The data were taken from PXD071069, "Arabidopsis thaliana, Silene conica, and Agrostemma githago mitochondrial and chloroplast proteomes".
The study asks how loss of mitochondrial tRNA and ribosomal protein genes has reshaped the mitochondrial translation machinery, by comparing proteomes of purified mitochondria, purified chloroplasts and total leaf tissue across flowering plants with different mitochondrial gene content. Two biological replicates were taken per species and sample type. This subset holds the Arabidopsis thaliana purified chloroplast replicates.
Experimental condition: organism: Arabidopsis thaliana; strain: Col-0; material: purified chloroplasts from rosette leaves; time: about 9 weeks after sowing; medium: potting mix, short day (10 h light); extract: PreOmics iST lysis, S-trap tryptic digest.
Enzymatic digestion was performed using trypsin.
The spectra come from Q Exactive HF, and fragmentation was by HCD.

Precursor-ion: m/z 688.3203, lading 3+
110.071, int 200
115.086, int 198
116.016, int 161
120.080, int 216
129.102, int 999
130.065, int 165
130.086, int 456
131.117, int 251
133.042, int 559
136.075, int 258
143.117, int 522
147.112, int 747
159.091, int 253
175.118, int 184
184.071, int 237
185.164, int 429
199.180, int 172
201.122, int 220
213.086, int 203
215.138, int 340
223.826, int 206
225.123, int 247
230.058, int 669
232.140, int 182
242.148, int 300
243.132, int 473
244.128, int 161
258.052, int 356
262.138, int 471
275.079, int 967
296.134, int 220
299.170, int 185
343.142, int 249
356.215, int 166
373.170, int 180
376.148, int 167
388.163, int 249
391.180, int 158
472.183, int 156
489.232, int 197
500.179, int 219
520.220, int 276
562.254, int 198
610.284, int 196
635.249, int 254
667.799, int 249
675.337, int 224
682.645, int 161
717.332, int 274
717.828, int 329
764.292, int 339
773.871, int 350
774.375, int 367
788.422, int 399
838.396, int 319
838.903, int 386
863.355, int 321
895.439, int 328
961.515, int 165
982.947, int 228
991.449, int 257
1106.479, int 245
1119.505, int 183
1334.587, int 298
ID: C(+57.02)NLELVDLDKVEDEEDK (99%)
Order not shown by the fragments: C1-N2
Ions assigned:
y1-H2O 129.102
y1-NH3 130.086
a1 133.042
y1 147.112
internal-LE-CO 215.138
internal-LE-H2O 225.123
internal-LE 243.132
y2-H2O 244.128
b2-NH3 258.052
y2 262.138
b2 275.079
internal-LEL 356.215
y3-H2O 373.170
b3 388.163
y3 391.180
b4-NH3 500.179
y4 520.220
y10 2+ 610.284
y5 635.249
y11 2+ 667.799
precursor-NH3 3+ 682.645
y12 2+ 717.332
y12 2+ iso1 717.828
y6 764.292
y13 2+ 773.871
y13 2+ iso1 774.375
y14 2+ 838.396
y14 2+ iso1 838.903
y7 863.355
y8 991.449
y9 1106.479
y11 1334.587